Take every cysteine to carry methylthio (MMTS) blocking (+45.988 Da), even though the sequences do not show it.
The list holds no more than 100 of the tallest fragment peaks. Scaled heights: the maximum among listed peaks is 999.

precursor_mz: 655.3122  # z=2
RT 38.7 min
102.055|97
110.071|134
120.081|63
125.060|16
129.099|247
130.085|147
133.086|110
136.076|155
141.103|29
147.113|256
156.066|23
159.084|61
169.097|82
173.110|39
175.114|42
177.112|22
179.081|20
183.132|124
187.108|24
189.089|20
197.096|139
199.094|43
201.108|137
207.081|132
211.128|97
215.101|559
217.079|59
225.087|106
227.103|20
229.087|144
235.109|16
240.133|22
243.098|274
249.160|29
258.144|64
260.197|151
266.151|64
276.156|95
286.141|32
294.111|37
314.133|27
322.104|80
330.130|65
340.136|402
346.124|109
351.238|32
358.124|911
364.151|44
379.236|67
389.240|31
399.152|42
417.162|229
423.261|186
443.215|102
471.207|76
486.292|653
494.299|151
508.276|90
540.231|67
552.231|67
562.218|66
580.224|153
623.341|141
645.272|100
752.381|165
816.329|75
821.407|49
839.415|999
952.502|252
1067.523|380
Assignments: 839.415 = y7 | 358.124 = b3 | 215.101 = a2 | 1067.523 = y9 | 243.098 = b2 | 147.113 = y1 | 952.502 = y8 | 417.162 = int SEEA | 423.261 = y3 | 752.381 = y6 | 136.076 = imm Y | 494.299 = y4 | 260.197 = y2 | 130.085 = y1-NH3 | 623.341 = y5 | 346.124 = int SEE | 225.087 = b2-H2O | 443.215 = a4 | 102.055 = imm E | 471.207 = b4 | 816.329 = b7 | 540.231 = b5-H2O | 330.130 = a3 | 821.407 = y7-H2O | 364.151 = int EAY | 156.066 = b1 | 235.109 = int AY
Match: [+26.0157]-ESDISEEAYIK
Estimated confidence: high, 90%
PTMs: an acetaldehyde adduct on the N-terminus | Theoretical neutral mass: 1308.6085 Da | Backbone bonds with an ion: 10 of 10 | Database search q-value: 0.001

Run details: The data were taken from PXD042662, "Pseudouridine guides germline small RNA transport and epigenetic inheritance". Organism(s): Arabidopsis thaliana. Experimental condition: extract: anti-GFP immunoprecipitation. Peptides were generated by digestion with trypsin. Instrument | Orbitrap Exploris 480.